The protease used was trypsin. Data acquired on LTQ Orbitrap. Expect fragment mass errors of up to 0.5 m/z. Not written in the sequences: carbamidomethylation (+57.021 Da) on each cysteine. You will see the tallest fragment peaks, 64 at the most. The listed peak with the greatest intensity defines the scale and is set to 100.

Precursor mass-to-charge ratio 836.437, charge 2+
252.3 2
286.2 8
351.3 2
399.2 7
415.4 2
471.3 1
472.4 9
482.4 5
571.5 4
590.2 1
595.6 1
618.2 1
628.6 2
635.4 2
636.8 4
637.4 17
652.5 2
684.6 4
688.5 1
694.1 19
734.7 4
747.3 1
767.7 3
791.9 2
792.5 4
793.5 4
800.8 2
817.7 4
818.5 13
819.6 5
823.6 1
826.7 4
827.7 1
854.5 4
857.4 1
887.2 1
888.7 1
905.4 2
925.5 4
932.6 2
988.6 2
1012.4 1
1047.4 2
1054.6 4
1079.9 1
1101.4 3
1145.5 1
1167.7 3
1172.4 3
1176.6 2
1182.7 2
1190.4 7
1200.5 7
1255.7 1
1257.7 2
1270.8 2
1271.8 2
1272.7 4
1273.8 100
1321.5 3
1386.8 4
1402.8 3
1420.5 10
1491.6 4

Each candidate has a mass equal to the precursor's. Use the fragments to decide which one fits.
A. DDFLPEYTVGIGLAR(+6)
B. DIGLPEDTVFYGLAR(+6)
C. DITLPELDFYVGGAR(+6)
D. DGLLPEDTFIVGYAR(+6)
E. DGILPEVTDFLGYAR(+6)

D
Number of matched b and y ions: 4 for A, 12 for B, 4 for C, 20 for D and 15 for E.

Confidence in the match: very high, 99%
Fragment annotation:
b3: 286.2
b4: 399.2
y4: 472.4
y5: 571.5
y11++: 637.4
y6: 684.6
y12++: 694.1
y8: 932.6
b10: 1101.4
b11: 1200.5
b12: 1257.7
y11: 1273.8
y12: 1386.8
b13-H2O: 1402.8
b13: 1420.5
b14: 1491.6